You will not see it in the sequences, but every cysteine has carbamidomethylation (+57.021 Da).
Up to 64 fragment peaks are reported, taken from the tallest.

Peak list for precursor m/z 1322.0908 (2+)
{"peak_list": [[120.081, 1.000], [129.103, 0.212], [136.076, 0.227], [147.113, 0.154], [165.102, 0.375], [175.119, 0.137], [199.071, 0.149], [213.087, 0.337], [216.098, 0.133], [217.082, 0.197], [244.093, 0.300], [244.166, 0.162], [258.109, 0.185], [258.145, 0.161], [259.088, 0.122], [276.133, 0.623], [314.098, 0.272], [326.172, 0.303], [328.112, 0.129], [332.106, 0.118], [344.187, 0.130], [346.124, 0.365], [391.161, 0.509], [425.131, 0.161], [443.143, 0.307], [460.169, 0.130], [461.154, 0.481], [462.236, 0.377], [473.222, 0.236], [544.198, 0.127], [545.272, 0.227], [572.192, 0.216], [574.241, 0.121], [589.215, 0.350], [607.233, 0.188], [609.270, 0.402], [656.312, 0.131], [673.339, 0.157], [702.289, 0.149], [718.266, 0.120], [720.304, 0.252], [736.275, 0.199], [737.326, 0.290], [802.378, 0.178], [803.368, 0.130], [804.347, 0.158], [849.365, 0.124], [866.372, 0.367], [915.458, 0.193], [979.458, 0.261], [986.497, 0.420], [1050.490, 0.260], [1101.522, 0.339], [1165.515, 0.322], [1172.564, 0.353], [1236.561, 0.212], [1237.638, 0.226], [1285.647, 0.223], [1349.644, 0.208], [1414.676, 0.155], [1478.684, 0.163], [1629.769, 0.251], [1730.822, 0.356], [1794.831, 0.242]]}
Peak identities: 147.11: y1 +K, 462.24: y3 +WE, 609.27: y4 +M[+15.9949], 737.33: y5 +Q, 866.37: y6 +E, 979.46: y7 +L, 1050.49: y8 +A, 1236.56: y10 +AD, 1349.64: y11 +L, 1794.83: y15, 276.13: b2 +FQ, 391.16: b3 +D, 607.23: b5 +SE, 736.28: b6 +E, 849.37: b7 +I, 1165.52: b10 +TSQ, 1478.68: b13 +ELA, 129.10: y1-H2O, 258.15: y2-H2O, 545.27: y4-CH4SO, 720.30: y5-NH3, 802.38: y6-CH4SO, 915.46: y7-CH4SO, 986.50: y8-CH4SO, 1101.52: y9-CH4SO, 1172.56: y10-CH4SO, 1285.65: y11-CH4SO, 1629.77: y14-CH4SO, 1730.82: y15-CH4SO, 589.22: b5-H2O, 718.27: b6-H2O, 199.07: int. SE-H2O, 216.10: int. SQ, 217.08: int. SE, 244.09: int. QD, 258.11: int. QE, 314.10: int. DSE-H2O, 328.11: int. SEE-H2O, 332.11: int. DSE, 346.12: int. SEE, 460.17: int. QDSE, 461.15: int. DSEE, 473.22: int. EEIT, 120.08: immonium F
Candidate: FQDSEEITSQELADALEQM[+15.9949]WEK
Est. probability: 0.99
Modifications: oxidation on M19
Calculated monoisotopic mass: 2642.1694 Da
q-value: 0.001
Neutral mass: 2642.167 Da
Residues whose order the peaks leave open: F1-Q2, S4-E5, T8-Q10, W20-E21

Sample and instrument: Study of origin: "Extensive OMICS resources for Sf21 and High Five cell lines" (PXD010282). Organisms in this study: Spodoptera frugiperda and Trichoplusia ni. Conditions of this sample: strain: Sf21; material: cells; extract: tryptic peptides, high pH reversed-phase prefractionated; method: MaxQuant Andromeda peak list, HCD FTMS. The protein sample was treated with trypsin for digestion. Fragments with a clear isotope pattern were recalculated as singly charged ions.